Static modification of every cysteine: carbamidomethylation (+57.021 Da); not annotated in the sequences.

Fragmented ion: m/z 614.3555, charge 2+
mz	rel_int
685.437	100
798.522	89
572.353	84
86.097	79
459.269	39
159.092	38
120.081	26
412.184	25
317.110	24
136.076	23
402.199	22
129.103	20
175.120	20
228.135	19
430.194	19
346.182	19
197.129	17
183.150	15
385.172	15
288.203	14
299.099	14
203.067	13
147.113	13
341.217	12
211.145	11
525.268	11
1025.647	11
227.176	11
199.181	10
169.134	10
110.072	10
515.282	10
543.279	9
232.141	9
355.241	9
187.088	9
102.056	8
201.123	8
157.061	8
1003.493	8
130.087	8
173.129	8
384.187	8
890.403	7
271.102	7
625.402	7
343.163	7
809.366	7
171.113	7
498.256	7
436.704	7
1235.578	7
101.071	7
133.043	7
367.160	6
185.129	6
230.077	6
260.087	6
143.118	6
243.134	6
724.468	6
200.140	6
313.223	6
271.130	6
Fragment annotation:
* 86.097 = L/I immonium
* 143.118 = internal GL-CO
* 171.113 = internal GL
* 175.120 = y1
* 199.181 = internal LL-CO
* 200.140 = internal LN-CO
* 203.067 = b2
* 227.176 = internal LL
* 228.135 = internal LN
* 230.077 = internal DGG
* 232.141 = y2
* 260.087 = b3
* 299.099 = b4-H2O
* 317.110 = b4
* 341.217 = internal LLN
* 343.163 = internal DGGL
* 346.182 = y3
* 402.199 = a5
* 412.184 = b5-H2O
* 430.194 = b5
* 459.269 = y4
* 515.282 = a6
* 525.268 = b6-H2O
* 543.279 = b6
* 572.353 = y5
* 685.437 = y6
* 798.522 = y7
* 1025.647 = y10
Assignment: SDGGLLILLNGR - very strong, 99%
Modifications: none; Chemical formula: C53H94N16O17; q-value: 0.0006; Taxon: Sordaria macrospora; Precursor neutral mass: 1226.696 Da

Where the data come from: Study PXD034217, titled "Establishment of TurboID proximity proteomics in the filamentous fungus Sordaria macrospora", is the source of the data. Sampled organism(s): Sordaria macrospora. The sample: material: mycelium; medium: Sordaria Westergaard's medium with 50 nM biotin and 40 mg/L arginine; time: 4 days growth; treatment: biotin boost 10 µM, 30 min; extract: biotin affinity purification (Strep-Tactin). Enzyme: trypsin. Instrument of acquisition: Q Exactive HF. The software merged each recognised isotope cluster into one peak at charge 1.